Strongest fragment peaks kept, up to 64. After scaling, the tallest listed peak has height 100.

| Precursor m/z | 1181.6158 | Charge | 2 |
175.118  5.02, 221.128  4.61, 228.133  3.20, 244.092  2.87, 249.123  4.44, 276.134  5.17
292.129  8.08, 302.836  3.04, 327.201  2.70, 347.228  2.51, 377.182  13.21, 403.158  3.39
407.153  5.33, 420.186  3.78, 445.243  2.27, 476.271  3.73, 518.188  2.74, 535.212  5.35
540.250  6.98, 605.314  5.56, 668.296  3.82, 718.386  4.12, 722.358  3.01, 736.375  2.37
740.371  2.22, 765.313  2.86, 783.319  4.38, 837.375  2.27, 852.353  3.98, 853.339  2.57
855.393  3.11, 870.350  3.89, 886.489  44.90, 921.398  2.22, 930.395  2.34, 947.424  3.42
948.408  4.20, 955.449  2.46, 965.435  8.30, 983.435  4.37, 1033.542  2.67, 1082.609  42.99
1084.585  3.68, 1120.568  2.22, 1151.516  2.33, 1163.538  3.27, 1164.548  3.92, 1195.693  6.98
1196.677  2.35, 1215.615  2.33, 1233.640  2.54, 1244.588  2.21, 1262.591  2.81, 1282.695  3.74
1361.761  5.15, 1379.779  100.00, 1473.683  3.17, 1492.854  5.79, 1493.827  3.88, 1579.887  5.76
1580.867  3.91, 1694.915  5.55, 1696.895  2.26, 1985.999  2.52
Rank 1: TFQYQDSLPSLPVPALEESLK
Chance of being right: 99%
Other possibilities: none in contention
PTMs: none
Backbone bonds with an ion: 14 of 20
Source protein: Peroxisomal carnitine O-octanoyltransferase (Crot, Q9DC50)
Position in protein: 13-33
Taxon: Mus musculus
Measured neutral mass: 2361.217 Da
Fragment matches: a2 at 221.128 | int(QD) at 244.092 | b2 at 249.123 | int(FQ) at 276.134 | int(QY) at 292.129 | y3 at 347.228 | b3 at 377.182 | int(YQD) at 407.153 | int(QYQ) at 420.186 | y4 at 476.271 | int(QYQD) at 535.212 | b4 at 540.250 | y5 at 605.314 | b5 at 668.296 | y6 at 718.386 | b6-H2O at 765.313 | b6 at 783.319 | b7-H2O at 852.353 | b7-NH3 at 853.339 | b7 at 870.350 | y8 at 886.489 | a8 at 955.449 | b8-H2O at 965.435 | b8 at 983.435 | y10 at 1082.609 | y11 at 1195.693 | b11-H2O at 1262.591 | y13-H2O at 1361.761 | y13 at 1379.779 | y14 at 1492.854 | y15 at 1579.887 | y16 at 1694.915

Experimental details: The sample was sourced from Mus musculus. Digestion protease: trypsin. Fragmentation mode: HCD.